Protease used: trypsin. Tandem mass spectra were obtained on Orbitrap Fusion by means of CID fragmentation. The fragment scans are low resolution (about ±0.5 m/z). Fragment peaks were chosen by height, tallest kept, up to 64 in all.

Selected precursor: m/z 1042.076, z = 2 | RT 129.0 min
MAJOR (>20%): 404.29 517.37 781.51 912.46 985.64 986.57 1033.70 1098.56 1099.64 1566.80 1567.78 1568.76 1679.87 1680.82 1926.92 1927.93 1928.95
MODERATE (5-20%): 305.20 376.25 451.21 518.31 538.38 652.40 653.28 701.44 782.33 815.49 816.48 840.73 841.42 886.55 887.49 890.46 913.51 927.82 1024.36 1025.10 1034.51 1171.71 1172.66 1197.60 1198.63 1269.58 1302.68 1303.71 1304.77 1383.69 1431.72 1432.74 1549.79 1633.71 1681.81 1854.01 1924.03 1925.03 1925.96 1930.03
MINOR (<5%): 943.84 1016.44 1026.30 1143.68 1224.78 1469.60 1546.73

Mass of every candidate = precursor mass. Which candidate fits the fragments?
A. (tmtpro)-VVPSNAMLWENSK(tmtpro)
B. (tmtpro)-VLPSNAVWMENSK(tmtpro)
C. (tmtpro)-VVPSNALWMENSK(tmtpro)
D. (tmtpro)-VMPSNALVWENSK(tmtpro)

Which one? B, (tmtpro)-VLPSNAVWMENSK(tmtpro). Tally of matched b and y ions: 9 for A, 20 for B, 13 for C and 9 for D.

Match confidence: secure, 99%
Peak annotations:
a1: 376.25
b1: 404.29
y1: 451.21
b2: 517.37
b2 M+1: 518.31
y2: 538.38
y3: 652.40
y3 M+1: 653.28
b4: 701.44
y4: 781.51
y4 M+1: 782.33
b5: 815.49
y12++: 840.73
b6: 886.55
y5: 912.46
y5 M+1: 913.51
b7: 985.64
y6: 1098.56
y6 M+1: 1099.64
a8: 1143.68
b8: 1171.71
b8 M+1: 1172.66
y7: 1197.60
b9: 1302.68
b9 M+1: 1303.71
b10: 1431.72
y10: 1469.60
y11-NH3: 1549.79
y11: 1566.80
y12: 1679.87